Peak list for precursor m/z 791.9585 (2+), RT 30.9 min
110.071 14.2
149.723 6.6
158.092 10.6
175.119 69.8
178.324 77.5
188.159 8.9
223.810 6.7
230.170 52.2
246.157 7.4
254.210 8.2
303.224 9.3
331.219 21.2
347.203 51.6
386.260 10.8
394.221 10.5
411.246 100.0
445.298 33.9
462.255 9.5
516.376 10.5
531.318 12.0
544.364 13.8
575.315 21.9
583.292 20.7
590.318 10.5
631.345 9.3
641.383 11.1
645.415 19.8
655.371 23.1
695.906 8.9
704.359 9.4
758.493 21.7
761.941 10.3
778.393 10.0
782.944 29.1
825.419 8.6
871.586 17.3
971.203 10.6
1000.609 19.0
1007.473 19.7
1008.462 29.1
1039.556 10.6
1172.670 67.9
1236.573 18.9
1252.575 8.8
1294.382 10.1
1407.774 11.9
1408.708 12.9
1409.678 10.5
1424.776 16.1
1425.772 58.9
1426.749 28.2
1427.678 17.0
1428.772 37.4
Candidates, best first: {"SK(tmt)VTLLEGDHVR": "confident, 99%"}
Matched intensity: 48%
Protein match: Cold shock domain-containing protein E1 (CSDE1, O75534)
Taxon: Homo sapiens
Measured neutral mass: 1581.902 Da
Order taken from the database: S1-K2, G8-D9
Peak labels:
y3 411.246
y1 175.119
b9 1172.670
intact tag 230.170
b2 445.298
prec-H2O²⁺ 782.944
b10²⁺ 655.371
b5 758.493
y5 583.292
b4 645.415
b7 1000.609
b6 871.586
imm. H 110.071
b3 544.364
y9 1039.556
y1-NH3 158.092
y3-NH3 394.221
a3 516.376
b11-H2O²⁺ 695.906
y7 825.419

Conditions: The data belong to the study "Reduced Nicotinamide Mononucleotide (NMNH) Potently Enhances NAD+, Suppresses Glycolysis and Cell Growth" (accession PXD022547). The origin of the sample is Homo sapiens. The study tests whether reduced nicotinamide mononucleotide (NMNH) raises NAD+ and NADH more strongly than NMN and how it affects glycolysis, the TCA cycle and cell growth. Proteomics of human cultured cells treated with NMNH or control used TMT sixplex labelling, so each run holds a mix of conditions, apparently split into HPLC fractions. Sample details: material: cultured cells. Enzymatic digestion was performed using trypsin. Instrument = Orbitrap Fusion Lumos; fragmentation = HCD.